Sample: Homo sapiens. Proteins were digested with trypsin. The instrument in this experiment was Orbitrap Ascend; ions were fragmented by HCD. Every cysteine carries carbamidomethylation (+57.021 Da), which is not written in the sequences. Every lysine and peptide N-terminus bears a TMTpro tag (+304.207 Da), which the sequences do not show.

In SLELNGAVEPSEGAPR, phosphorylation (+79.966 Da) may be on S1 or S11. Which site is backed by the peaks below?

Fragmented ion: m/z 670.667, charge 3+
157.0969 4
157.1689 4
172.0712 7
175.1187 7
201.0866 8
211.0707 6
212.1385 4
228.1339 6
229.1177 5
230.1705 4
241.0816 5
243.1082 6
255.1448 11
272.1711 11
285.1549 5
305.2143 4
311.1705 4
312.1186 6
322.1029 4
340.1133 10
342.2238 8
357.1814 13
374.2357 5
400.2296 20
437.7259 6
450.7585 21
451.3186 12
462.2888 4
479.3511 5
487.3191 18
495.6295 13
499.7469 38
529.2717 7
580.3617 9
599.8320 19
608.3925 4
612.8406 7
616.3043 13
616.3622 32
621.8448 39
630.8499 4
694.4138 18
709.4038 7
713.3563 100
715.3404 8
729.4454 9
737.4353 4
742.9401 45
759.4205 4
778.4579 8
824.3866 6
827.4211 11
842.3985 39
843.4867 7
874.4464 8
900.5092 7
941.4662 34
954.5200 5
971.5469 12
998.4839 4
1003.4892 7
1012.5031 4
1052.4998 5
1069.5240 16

S1 fits y7 at 713.3563, y8 at 842.3985 and b5 at 941.4662; the alternative, S11, fails to. The answer is S1, corresponding to S[Phospho]LELNGAVEPSEGAPR.

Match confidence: near certain
Annotated peaks:
- 175.1187: y1 +R
- 272.1711: y2 +P
- 400.2296: y4 +GA
- 529.2717: y5 +E
- 616.3043: y6 +S
- 713.3563: y7 +P
- 357.1814: y7++
- 842.3985: y8 +E
- 1012.5031: y10 +AV
- 827.4211: b4
- 941.4662: b5 +N
- 998.4839: b6 +G
- 1069.5240: b7 +A
- 255.1448: y2-NH3
- 824.3866: y8-H2O
- 487.3191: b2-H3PO4
- 616.3622: b3-H3PO4
- 729.4454: b4-H3PO4
- 843.4867: b5-H3PO4
- 900.5092: b6-H3PO4
- 971.5469: b7-H3PO4
- 1052.4998: b7-NH3
- 172.0712: int(NG)
- 228.1339: int(LN)
- 229.1177: int(VE)
- 243.1082: int(NGA)
- 285.1549: int(LNG)
- 305.2143: whole tag